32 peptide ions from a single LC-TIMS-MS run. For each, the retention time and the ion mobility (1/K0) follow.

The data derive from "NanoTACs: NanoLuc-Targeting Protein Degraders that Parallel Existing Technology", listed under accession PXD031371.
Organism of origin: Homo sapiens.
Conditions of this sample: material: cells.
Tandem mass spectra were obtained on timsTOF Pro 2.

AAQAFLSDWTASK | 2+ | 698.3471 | 79.5 min | 0.960
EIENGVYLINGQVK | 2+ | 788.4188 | 74.7 min | 1.009
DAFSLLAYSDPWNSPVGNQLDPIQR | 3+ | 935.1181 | 112.2 min | 0.973
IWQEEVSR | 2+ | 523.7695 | 45.7 min | 0.841
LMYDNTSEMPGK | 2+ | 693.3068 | 55.7 min | 0.953
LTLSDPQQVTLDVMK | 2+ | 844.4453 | 91.7 min | 1.068
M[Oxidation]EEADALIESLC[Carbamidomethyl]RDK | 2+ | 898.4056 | 86.2 min | 1.061
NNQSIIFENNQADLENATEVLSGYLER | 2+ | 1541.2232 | 110.6 min | 1.422
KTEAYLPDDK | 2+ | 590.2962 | 36.1 min | 0.893
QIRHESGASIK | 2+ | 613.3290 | 11.2 min | 0.906
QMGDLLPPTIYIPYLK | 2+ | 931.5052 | 109.8 min | 1.136
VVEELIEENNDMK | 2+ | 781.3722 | 67.2 min | 1.023
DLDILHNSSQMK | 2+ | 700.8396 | 61.9 min | 0.995
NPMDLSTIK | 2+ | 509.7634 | 59.2 min | 0.840
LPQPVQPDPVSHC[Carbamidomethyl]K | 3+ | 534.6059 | 47.4 min | 0.771
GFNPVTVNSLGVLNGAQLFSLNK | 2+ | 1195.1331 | 109.2 min | 1.282
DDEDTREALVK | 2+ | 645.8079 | 37.7 min | 0.898
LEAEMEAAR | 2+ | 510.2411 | 39.9 min | 0.821
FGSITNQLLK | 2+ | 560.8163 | 95.3 min | 0.864
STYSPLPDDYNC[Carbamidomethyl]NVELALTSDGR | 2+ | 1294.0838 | 94.6 min | 1.286
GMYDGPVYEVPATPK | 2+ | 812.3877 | 75.6 min | 1.009
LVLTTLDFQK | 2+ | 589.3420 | 84.5 min | 0.893
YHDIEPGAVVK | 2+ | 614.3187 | 44.9 min | 0.906
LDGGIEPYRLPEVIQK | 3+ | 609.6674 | 84.4 min | 0.869
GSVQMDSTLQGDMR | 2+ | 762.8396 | 59.0 min | 0.988
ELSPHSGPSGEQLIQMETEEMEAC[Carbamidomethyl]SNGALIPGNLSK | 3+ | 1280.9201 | 102.0 min | 1.155
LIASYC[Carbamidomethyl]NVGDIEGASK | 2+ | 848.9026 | 71.0 min | 1.042
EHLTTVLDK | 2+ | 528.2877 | 41.2 min | 0.845
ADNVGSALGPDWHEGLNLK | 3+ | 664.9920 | 82.5 min | 0.880
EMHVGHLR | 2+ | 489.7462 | 13.4 min | 0.826
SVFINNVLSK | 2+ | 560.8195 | 72.2 min | 0.879
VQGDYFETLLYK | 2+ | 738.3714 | 94.1 min | 1.027